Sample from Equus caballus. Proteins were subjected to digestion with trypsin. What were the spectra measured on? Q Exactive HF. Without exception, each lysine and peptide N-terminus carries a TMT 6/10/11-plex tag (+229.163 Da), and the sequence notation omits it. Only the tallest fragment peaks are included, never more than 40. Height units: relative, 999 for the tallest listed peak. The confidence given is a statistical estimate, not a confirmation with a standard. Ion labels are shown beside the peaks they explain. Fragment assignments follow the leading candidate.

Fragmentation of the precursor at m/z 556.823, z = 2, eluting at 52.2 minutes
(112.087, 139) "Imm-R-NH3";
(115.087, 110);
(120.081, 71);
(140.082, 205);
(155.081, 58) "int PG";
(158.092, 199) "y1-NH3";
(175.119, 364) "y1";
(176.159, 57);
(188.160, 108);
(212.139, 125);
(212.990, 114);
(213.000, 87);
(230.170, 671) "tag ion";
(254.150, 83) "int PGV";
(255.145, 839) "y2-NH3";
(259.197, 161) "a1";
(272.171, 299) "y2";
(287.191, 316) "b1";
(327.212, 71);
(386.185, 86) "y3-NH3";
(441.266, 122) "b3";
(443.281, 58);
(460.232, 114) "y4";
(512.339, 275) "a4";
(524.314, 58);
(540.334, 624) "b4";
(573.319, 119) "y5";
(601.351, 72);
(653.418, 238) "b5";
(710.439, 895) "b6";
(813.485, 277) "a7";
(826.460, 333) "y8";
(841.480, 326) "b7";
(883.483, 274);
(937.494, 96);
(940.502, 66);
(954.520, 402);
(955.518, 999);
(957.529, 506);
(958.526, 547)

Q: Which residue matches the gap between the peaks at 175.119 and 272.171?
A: Peak-to-peak difference 97.052; matches proline (P), residue mass 97.053.

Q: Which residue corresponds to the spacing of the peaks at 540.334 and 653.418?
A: Delta = 113.084; match: leucine or isoleucine (L/I) (residue mass 113.084).

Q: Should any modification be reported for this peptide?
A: None to report.

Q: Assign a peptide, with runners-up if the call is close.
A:
* GPGVLGMPR: 0.99

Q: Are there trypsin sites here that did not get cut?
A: None present.

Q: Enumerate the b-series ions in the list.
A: b1, b3, b4, b5, b6 and b7.

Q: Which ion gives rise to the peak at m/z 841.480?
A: For m/z 841.480, the assignment is b7: the first 7 residues (GPGVLGM), charge 1+.